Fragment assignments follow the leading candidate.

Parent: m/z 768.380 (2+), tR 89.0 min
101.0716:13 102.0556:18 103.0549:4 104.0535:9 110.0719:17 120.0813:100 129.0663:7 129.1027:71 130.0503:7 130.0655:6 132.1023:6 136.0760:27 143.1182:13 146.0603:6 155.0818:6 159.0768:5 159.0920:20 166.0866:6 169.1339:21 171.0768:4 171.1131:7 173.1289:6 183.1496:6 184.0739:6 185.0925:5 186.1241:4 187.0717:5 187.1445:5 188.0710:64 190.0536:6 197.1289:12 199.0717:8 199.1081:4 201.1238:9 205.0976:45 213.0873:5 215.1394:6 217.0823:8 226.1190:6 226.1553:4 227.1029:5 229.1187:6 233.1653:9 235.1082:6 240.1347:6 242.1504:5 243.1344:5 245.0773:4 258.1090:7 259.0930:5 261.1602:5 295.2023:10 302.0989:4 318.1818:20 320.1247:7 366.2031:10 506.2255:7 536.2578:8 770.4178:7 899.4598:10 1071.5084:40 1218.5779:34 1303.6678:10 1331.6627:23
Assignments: 102.0556 imm(E), 120.0813 imm(F), 143.1182 a2, 159.0920 imm(W), 171.1131 b2, 205.0976 y1, 302.0989 int EGD, 318.1818 y2, 320.1247 int GDF, 536.2578 b10(2+), 770.4178 b7, 899.4598 b8, 1071.5084 b10, 1218.5779 b11, 1303.6678 a12, 1331.6627 b12
Putative peptide: GLNDRTIEGDFLW [0.99]
Modifications: none
Elemental formula: C69H102N18O22
Calculated mass: 1534.7416 Da
Bonds covered: 6 of 12
Organism: Mus musculus
Residues the ladder does not order: G1-L2, N3-I7, G9-D10

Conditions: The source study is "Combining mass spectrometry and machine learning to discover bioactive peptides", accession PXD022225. Taxonomy: Mus musculus. Experimental condition: material: brain; strain: C57BL/KS; genotype: Lepr db/+; health: lean control; time: age 15 weeks. Keep in mind that nobody digested this sample with a protease before measuring it. Fragmentation was done with HCD.